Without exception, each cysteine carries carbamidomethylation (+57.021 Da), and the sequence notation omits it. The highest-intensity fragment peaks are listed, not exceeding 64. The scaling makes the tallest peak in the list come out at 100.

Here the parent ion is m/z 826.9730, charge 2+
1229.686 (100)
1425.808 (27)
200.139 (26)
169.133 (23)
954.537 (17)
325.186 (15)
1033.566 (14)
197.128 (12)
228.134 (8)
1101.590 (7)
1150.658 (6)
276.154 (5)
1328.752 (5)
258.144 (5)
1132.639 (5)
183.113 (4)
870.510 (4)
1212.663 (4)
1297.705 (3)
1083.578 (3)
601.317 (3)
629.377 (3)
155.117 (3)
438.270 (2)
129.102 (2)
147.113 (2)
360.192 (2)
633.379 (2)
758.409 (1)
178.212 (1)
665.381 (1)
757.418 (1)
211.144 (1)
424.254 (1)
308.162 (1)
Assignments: y1-H2O at 129.10 | y1 at 147.11 | int(PV-CO) at 169.13 | int(PV) at 197.13 | a2 at 200.14 | int(LP) at 211.14 | b2 at 228.13 | y2-H2O at 258.14 | y2 at 276.15 | b3-NH3 at 308.16 | b3 at 325.19 | int(PVY) at 360.19 | b4 at 424.25 | y5 at 601.32 | int(PVYLR) at 629.38 | y6 at 757.42 | y7 at 870.51 | y8 at 1033.57 | y9 at 1132.64 | y10-NH3 at 1212.66 | y10 at 1229.69 | y11 at 1328.75 | y12 at 1425.81
Top hit: NLPVPVYLRPLDEK, high
Mods: none; Error: +1.0 ppm; Intensity explained: 84%; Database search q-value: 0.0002; Order not fixed by the main ion series: N1-L2, P10-D12

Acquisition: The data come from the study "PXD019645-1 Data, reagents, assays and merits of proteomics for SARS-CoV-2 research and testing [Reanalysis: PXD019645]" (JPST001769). The protein sample was treated with trypsin for digestion. Measured on Orbitrap Fusion Lumos.